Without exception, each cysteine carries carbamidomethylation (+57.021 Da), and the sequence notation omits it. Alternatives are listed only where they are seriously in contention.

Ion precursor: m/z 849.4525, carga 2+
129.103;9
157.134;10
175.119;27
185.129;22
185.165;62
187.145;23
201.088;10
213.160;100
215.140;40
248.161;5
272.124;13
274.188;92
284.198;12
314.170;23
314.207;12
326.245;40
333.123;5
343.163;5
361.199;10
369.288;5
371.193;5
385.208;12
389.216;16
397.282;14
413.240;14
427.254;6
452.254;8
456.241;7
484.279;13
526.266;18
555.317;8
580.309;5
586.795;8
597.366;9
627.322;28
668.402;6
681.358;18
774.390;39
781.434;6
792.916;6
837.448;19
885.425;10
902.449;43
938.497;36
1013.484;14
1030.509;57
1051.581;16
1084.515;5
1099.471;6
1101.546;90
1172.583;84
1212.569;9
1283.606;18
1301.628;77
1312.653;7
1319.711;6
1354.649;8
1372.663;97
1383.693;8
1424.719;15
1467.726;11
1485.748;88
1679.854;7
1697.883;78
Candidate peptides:
#1 IVLAEAAQQFTHDVR	confident
Modified residues: none
Formula: C75H120N22O23
Theoretical neutral mass: 1696.8897 Da
Backbone bonds with an ion: 13 of 14
Protein: Aconitate hydratase (acnA, A0ABY3YWV9)
Residues: 375-389
Neutral mass: 1696.890 Da
Residues the ladder does not order: T11-H12
Peak labels: {"internal LA-CO": 157.134, "y1": 175.119, "internal LA": 185.129, "a2": 185.165, "internal AE": 201.088, "b2": 213.160, "internal AEA": 272.124, "y2": 274.188, "internal VLA": 284.198, "internal LAE": 314.170, "b3": 326.245, "internal AEAA": 343.163, "a4": 369.288, "internal LAEA": 385.208, "y3": 389.216, "b4": 397.282, "internal VLAE": 413.240, "y10^2": 586.795, "b6": 597.366, "y5": 627.322, "b7": 668.402, "y6": 774.390, "y14^2": 792.916, "y7-NH3": 885.425, "y7": 902.449, "y8-NH3": 1013.484, "y8": 1030.509, "y9-NH3": 1084.515, "y9": 1101.546, "y10": 1172.583, "y11-H2O": 1283.606, "y11": 1301.628, "y12-H2O": 1354.649, "y12": 1372.663, "b13": 1424.719, "y13-H2O": 1467.726, "y13": 1485.748}

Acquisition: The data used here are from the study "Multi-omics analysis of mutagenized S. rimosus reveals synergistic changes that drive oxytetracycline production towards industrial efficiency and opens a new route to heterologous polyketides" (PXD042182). The sample originates from Streptomyces rimosus subsp. rimosus. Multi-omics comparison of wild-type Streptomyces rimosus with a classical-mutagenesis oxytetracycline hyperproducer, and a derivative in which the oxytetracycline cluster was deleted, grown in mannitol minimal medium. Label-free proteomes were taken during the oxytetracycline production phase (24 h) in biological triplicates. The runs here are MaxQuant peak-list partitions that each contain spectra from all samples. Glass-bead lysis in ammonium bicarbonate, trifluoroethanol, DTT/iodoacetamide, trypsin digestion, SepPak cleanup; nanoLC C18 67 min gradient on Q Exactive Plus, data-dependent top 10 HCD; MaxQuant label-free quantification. Digestion was done with trypsin. Note that fragments of known charge are reported as if singly charged.